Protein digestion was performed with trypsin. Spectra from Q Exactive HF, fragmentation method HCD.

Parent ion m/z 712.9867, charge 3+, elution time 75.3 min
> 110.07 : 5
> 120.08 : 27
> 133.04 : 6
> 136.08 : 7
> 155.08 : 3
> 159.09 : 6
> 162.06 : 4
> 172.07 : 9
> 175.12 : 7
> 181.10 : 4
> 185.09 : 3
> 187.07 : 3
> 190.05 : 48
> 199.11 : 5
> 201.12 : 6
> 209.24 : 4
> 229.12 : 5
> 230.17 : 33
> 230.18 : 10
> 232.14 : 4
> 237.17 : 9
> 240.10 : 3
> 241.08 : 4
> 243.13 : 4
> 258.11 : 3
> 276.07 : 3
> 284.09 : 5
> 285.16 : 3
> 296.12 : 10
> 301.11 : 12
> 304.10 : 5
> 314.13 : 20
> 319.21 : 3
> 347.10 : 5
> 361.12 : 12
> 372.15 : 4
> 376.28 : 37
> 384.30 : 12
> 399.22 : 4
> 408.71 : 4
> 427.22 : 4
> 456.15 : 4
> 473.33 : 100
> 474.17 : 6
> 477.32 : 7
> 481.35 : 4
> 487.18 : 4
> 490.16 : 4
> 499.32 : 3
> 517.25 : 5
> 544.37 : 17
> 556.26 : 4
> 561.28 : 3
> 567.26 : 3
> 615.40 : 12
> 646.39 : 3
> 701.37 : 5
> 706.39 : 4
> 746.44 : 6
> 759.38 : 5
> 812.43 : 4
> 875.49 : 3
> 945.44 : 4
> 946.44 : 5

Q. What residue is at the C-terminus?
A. Lysine, written K.

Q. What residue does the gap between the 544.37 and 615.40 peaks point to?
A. The gap is 71.03, which matches alanine (A), residue mass 71.04.

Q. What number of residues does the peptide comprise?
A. It contains 17 residues.

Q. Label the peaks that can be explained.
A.
133.04: immonium C(cam)
162.06: a1
172.07: int(NG)
181.10: int(PT-H2O)
187.07: int(GE)
190.05: b1
199.11: int(PT)
201.12: int(DL-CO)
229.12: int(DL)
230.17: tag ion
237.17: y2 2+
240.10: b2-CH4SO
243.13: int(LE)
258.11: int(GEA)
276.07: int(DC(cam))
296.12: int(PTD-H2O)
301.11: int(NGE)
304.10: b2
314.13: int(PTD)
347.10: int(ADC(cam))
361.12: b3
372.15: int(NGEA)
376.28: y1
427.22: int(PTDL)
473.33: y2
474.17: int(DC(cam)PT)
490.16: b4
544.37: y3
556.26: int(PTDLE)
615.40: y4
746.44: y5
875.49: y6

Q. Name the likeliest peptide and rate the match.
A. (ac)-M(ox)NGEADC(cam)PTDLEMAAPK(tmt) (0.99)

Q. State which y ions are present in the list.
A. y1, y2, y3, y4, y5 and y6.

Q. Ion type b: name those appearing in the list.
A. b1, b2, b3 and b4.

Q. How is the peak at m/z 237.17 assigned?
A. What appears at m/z 237.17 is y2 2+, namely the last 2 residues (PK), charge 2+.